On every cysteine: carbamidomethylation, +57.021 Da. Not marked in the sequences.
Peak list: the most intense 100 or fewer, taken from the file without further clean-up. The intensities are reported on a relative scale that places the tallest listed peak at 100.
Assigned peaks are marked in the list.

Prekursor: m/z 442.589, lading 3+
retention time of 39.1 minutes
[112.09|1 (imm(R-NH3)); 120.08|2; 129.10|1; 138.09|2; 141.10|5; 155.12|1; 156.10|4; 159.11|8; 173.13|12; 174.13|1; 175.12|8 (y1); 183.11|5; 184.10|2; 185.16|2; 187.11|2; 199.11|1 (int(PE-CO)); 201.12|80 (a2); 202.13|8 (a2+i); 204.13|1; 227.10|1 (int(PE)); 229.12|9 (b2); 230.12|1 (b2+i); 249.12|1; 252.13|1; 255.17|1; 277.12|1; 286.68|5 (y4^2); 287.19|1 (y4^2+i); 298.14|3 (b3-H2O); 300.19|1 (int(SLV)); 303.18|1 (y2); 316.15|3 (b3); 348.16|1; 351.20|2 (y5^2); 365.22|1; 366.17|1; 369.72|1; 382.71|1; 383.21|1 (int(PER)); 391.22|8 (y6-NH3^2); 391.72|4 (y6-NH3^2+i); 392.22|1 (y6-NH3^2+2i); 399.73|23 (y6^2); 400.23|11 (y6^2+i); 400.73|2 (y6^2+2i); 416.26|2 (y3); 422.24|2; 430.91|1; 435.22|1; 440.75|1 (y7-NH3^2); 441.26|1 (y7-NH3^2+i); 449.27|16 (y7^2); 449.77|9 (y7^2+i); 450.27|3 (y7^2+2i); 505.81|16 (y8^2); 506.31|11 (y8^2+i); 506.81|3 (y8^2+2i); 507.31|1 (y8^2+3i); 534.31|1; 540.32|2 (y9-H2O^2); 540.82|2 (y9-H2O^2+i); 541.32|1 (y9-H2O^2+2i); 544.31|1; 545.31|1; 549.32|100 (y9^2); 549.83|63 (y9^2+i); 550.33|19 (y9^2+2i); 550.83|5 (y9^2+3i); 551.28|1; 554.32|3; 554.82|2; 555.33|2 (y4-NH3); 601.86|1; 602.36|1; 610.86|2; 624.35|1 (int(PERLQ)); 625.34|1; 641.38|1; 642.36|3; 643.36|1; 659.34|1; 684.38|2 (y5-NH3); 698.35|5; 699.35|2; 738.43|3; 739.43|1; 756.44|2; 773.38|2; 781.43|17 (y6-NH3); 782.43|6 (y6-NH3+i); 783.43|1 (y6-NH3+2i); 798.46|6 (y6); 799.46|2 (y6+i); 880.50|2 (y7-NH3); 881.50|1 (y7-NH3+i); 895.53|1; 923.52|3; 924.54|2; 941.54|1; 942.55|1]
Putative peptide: DLSLVPERLQR
Estimated confidence: 0.99
Elemental formula: C57H100N18O18; Intensity explained: 82%; Bond coverage: 9 of 10; Protein match: Tubulin-specific chaperone C (TBCC, Q15814); Position in protein: 21-31; Precursor neutral mass: 1324.745 Da

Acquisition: The sample analysed here came from Homo sapiens. Proteolysis was carried out with trypsin. Fragmented using HCD.